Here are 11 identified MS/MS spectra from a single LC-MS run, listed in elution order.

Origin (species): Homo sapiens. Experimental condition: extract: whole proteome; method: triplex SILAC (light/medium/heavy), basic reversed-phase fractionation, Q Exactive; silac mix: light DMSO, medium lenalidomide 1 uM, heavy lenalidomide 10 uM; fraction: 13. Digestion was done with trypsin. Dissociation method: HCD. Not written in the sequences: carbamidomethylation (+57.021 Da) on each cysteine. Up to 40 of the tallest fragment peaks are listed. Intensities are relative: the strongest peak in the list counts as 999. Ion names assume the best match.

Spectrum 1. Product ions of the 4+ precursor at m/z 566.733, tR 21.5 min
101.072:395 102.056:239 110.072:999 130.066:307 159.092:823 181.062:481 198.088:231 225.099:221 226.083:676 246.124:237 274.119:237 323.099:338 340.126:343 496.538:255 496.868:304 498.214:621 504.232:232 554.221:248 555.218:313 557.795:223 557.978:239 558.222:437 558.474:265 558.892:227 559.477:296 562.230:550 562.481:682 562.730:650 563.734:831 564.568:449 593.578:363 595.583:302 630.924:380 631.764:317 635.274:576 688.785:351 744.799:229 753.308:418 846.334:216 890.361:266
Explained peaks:
101.072  a1
102.056  E immonium
110.072  H immonium
159.092  W immonium
225.099  b2-18
226.083  b2-17
246.124  SW-28 internal
274.119  SW internal
340.126  b3-17
498.214  y3
555.218  b5-18
562.230  precursor-18(4+)
562.481  precursor-17(4+)
562.730  precursor-17(4+) isotope
564.568  y12(3+)
593.578  y13(3+)
631.764  y9(2+)
635.274  y4
688.785  y10(2+)
744.799  y11-17(2+)
753.308  y11(2+)
Peptide: QNNESWENHTTCQHCYR
Confidence: 90%
Mods: only the fixed ones
Taxon: Homo sapiens

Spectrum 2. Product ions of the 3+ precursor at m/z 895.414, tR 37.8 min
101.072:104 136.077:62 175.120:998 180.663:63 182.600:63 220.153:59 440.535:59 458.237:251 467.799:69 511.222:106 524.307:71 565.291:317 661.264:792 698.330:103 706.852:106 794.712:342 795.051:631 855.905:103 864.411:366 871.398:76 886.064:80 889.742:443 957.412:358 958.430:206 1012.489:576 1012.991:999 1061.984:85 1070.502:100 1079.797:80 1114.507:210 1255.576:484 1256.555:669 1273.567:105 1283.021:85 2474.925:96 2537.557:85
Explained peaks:
101.072  Q immonium
175.120  y1
458.237  y4
565.291  y11(2+)
661.264  b5
698.330  y14-17(2+)
706.852  y14(2+)
794.712  y23(3+)
795.051  y23(3+) isotope
855.905  y17-17(2+)
864.411  y17(2+)
889.742  precursor-17(3+)
957.412  b8
1012.489  y20(2+)
1012.991  y20(2+) isotope
1255.576  b24(2+)
Peptide: [+42.0106]-MESRDPAQPMSPGEATQSGARPADR
Confidence: 90%
Mods: acetylation on the N-terminus
Taxon: Homo sapiens

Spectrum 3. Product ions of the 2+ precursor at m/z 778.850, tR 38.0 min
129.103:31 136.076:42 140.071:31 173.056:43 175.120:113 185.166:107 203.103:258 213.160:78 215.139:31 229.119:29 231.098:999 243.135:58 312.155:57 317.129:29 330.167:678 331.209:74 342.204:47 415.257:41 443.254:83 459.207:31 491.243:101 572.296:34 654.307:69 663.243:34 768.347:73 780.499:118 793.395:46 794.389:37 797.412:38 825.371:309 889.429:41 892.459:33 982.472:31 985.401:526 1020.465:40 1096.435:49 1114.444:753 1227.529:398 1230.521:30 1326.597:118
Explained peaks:
136.076  Y immonium
175.120  y1
185.166  VI-28 internal
203.103  a2
213.160  VI internal
215.139  IE-28 internal
229.119  EV internal
231.098  b2
243.135  IE internal
312.155  b3-18
317.129  CGV internal
330.167  b3
331.209  y3
342.204  EVI internal
415.257  a4
443.254  b4
491.243  y4
572.296  b5
654.307  y5
768.347  y6
825.371  y7
985.401  y8
1096.435  y9-18
1114.444  y9
1227.529  y10
1326.597  y11
Peptide: TEVIECGNYCGVR
Confidence: 99%
Mods: only the fixed ones
Taxon: Homo sapiens

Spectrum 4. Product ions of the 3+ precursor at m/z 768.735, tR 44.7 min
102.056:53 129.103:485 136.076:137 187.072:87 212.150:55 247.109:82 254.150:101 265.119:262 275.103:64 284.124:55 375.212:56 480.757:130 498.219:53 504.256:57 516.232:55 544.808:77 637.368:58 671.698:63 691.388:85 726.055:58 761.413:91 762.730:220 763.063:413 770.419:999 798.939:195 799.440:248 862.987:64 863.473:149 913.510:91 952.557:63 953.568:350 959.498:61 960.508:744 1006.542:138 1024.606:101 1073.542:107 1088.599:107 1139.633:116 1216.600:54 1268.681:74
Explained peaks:
102.056  a1
136.076  Y immonium
187.072  GE internal
265.119  a2
275.103  b2-18
480.757  y8(2+)
544.808  y9(2+)
762.730  precursor-18(3+)
763.063  precursor-17(3+)
798.939  y15(2+)
799.440  y15(2+) isotope
862.987  y16(2+)
913.510  y17(2+)
960.508  y8
1006.542  y19(2+)
1088.599  y9
1216.600  b12
Peptide: EYGETKGPGPTVKPSGHLFFR
Confidence: 90%
Mods: none
Taxon: Homo sapiens

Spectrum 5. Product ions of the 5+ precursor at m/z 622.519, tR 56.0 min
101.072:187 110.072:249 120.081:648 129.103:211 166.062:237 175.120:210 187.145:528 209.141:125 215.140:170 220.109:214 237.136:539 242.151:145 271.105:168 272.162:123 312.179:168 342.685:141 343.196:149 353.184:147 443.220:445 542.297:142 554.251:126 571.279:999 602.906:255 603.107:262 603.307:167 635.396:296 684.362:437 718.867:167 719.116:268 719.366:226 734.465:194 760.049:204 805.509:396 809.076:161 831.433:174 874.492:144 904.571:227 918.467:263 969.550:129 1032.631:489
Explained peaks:
101.072  Q immonium
110.072  H immonium
120.081  F immonium
175.120  y1
209.141  a2
237.136  b2
242.151  IQ internal
312.179  y2
342.685  y5(2+)
443.220  y3
554.251  y4-17
571.279  y4
684.362  y5
760.049  b20(3+)
809.076  b21(3+)
831.433  y6
918.467  y7
Peptide: VHDSQKPQDQDKLSKEDVLSFIQMHR
Confidence: 90%
Mods: none
Taxon: Homo sapiens

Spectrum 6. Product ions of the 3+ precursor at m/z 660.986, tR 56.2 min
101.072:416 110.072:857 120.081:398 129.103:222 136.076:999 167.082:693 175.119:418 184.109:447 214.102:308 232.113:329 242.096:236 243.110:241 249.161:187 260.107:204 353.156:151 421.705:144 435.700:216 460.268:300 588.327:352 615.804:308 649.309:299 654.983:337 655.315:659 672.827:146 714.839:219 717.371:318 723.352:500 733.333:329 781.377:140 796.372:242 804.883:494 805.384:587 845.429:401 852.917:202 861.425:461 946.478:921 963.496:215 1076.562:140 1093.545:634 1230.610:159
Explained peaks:
101.072  a1
110.072  H immonium
120.081  F immonium
136.076  Y immonium
175.119  y1
232.113  a2
242.096  b2-18
260.107  b2
353.156  TNH internal
435.700  b7-18(2+)
460.268  y3
588.327  y4
615.804  y9(2+)
654.983  precursor-18(3+)
655.315  precursor-17(3+)
672.827  y10(2+)
714.839  y11-17(2+)
717.371  y5
723.352  y11(2+)
733.333  b6-18
796.372  y12-17(2+)
804.883  y12(2+)
805.384  y12(2+) isotope
845.429  y6
852.917  y13-17(2+)
861.425  y13(2+)
946.478  y7
1093.545  y8
1230.610  y9
Peptide: QMLYTNHFTQEQWVR
Confidence: 99%
Mods: none
Taxon: Homo sapiens

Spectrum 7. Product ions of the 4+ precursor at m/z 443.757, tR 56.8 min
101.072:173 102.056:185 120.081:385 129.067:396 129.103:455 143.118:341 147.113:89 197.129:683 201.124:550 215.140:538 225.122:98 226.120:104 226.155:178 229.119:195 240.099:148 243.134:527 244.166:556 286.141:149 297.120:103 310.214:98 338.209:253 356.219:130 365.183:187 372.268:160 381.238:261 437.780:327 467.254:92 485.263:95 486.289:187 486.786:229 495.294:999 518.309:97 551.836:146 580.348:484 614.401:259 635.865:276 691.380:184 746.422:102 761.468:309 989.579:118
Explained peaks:
101.072  Q immonium
102.056  a1
120.081  F immonium
129.103  y1-18
147.113  y1
201.124  ID-28 internal
215.140  a2
225.122  b2-18
226.155  y2-18
229.119  ID internal
243.134  b2
244.166  y2
286.141  GID internal
338.209  b3-18
356.219  b3
381.238  y6(2+)
437.780  y7(2+)
467.254  b4-18
485.263  b4
486.289  y8-18(2+)
486.786  y8-17(2+)
495.294  y8(2+)
518.309  FNKK internal
551.836  y9(2+)
580.348  y10(2+)
614.401  y5
635.865  y11-17(2+)
761.468  y6
989.579  y8
Peptide: EIIEQGIDLFNKKPK
Confidence: 99%
Mods: none
Taxon: Homo sapiens

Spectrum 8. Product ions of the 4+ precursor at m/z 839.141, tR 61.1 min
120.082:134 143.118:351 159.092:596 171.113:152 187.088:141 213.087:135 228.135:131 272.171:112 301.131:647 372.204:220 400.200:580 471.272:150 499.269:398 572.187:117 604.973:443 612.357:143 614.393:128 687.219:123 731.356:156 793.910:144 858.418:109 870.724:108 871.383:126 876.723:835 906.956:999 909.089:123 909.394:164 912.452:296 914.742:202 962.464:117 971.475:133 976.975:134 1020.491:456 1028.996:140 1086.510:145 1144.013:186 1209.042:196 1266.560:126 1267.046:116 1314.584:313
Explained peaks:
159.092  W immonium
213.087  PD internal
228.135  IN internal
272.171  y2
301.131  b3
372.204  a4
400.200  b4
471.272  a5
499.269  b5
572.187  PDEDD internal
604.973  y15(3+)
612.357  b6
614.393  y5
793.910  y13(2+)
858.418  y14(2+)
876.723  y22(3+)
906.956  y15(2+)
914.742  y23(3+)
962.464  y16-18(2+)
971.475  y16(2+)
1020.491  y17-17(2+)
1028.996  y17(2+)
1086.510  y18(2+)
1144.013  y19(2+)
1314.584  y22(2+)
Peptide: GGWVVINPDEDDDEPEEDDQEIKDKTLPR
Confidence: 99%
Mods: none
Taxon: Homo sapiens

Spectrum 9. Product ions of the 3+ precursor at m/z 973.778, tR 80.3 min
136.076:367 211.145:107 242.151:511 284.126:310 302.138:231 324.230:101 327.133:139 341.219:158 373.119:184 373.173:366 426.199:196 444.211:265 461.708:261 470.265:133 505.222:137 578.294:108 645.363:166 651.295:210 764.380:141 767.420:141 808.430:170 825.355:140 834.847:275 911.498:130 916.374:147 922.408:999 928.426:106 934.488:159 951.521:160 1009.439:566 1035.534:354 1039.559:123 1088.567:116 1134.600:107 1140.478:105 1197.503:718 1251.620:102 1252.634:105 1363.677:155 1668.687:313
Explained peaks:
136.076  Y immonium
211.145  PL internal
242.151  VAA internal
284.126  b3-18
302.138  b3
324.230  PLL internal
327.133  YY internal
373.119  PDC internal
373.173  b4
426.199  b5-18
444.211  b5
461.708  y8(2+)
505.222  y9(2+)
578.294  y5
645.363  PLLSAY internal
825.355  y7
834.847  y15(2+)
916.374  y16(2+)
922.408  y8
1009.439  y9
1088.567  b11
1140.478  y10
1197.503  y11
1251.620  b12
1252.634  b12 isotope
1668.687  y15
Peptide: DSVAAPLLSAYYPDCVGMSPSCTSTNR
Confidence: 90%
Mods: only the fixed ones
Taxon: Homo sapiens

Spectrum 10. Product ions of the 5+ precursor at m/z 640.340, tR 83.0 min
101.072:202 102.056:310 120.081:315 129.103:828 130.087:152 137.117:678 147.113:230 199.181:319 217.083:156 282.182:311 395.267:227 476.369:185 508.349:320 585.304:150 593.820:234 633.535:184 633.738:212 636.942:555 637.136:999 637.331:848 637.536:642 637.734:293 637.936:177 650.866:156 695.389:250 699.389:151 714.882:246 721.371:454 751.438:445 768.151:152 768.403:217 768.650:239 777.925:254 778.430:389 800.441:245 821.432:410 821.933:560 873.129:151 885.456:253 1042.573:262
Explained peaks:
101.072  Q immonium
102.056  E immonium
120.081  F immonium
129.103  y1-18
130.087  y1-17
147.113  y1
585.304  b10-17(2+)
593.820  b10(2+)
636.942  precursor-17(5+)
714.882  b12(2+)
721.371  y11(2+)
777.925  y12(2+)
778.430  y12(2+) isotope
800.441  b7
821.432  y13(2+)
821.933  y13(2+) isotope
885.456  y14(2+)
Peptide: KSEIQTLKEEIEQSLTKRDEFEFLEK
Confidence: 90%
Mods: none
Taxon: Homo sapiens

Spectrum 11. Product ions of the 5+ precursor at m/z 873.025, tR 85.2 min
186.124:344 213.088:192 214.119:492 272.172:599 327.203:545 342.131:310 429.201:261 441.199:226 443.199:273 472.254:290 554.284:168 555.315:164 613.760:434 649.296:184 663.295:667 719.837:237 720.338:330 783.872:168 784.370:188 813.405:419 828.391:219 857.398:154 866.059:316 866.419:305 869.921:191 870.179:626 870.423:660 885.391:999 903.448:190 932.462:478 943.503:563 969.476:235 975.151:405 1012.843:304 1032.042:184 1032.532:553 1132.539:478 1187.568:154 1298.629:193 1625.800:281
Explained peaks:
213.088  PD internal
272.172  y2
342.131  PDE internal
441.199  PDEV internal
443.199  b8(2+)
472.254  y4
554.284  PDEVL internal
613.760  b11(2+)
663.295  b12(2+)
719.837  b13(2+)
720.338  b13(2+) isotope
783.872  b14(2+)
784.370  b14(2+) isotope
857.398  a8
885.391  b8
903.448  y23(3+)
932.462  y24(3+)
943.503  y8
975.151  y25(3+)
1012.843  y26(3+)
1187.568  y10
Peptide: SCHDKSGIPDEVLQSILDQYSNKSESQKEDPFNIAEPR
Confidence: 90%
Mods: only the fixed ones
Taxon: Homo sapiens